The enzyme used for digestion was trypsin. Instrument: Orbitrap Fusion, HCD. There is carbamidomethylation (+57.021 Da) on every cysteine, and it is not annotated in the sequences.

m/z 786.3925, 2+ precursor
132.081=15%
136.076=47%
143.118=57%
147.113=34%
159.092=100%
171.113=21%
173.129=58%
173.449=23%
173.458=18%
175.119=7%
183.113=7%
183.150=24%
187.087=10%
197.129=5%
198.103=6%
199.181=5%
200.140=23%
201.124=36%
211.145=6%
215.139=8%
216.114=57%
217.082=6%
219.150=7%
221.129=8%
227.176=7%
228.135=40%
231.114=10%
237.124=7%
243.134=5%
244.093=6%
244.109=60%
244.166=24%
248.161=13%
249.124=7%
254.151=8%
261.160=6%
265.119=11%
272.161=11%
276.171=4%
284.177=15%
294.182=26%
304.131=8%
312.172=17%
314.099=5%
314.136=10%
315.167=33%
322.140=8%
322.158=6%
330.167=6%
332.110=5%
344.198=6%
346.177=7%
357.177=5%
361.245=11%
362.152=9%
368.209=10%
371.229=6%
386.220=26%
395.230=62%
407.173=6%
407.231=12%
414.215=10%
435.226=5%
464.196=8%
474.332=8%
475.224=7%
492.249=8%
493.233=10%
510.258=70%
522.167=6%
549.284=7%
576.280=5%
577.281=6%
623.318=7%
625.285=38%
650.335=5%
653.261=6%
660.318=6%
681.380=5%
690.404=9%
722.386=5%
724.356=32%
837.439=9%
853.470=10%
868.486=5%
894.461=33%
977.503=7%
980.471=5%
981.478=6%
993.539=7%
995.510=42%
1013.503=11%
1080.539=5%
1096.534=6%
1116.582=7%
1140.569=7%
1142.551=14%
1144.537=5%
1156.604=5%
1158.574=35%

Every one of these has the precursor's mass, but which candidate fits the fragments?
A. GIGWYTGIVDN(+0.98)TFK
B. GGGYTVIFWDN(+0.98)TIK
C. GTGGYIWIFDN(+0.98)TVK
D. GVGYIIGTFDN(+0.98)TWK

GIGWYTGIVDN(+0.98)TFK, choice A. Matched b and y ions by option: 14 for A, 3 for B, 6 for C and 1 for D.

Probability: 99%
Peaks accounted for:
  159.092 imm(W)
  510.258 y4
  395.230 y3
  244.109 int(GW)
  216.114 int(GW-CO)
  143.118 a2
  136.076 imm(Y)
  995.510 y9
  228.135 b3
  625.285 y5
  1158.574 y10
  147.113 y1
  894.461 y8
  724.356 y6
  294.182 y2
  386.220 a4
  200.140 a3
  171.113 b2
  272.161 int(TGI)
  265.119 int(YT)
  231.114 int(TF-H2O)
  414.215 b4
  493.233 y4-NH3
  837.439 y7
  254.151 int(TGI-H2O)
  304.131 int(YTG-H2O)
  221.129 int(TF-CO)
  322.140 int(YTG)
  492.249 y4-H2O
  977.503 y9-H2O
  549.284 a5
  249.124 int(TF)
  1140.569 y10-H2O
  237.124 int(YT-CO)
  217.082 int(N(+0.98)T)
  660.318 b6-H2O
  407.173 int(GWY)
  577.281 b5
  371.229 int(TGIV)
  435.226 int(YTGI)
  332.110 int(DN(+0.98)T)
  314.099 int(DN(+0.98)T-H2O)
  276.171 y2-H2O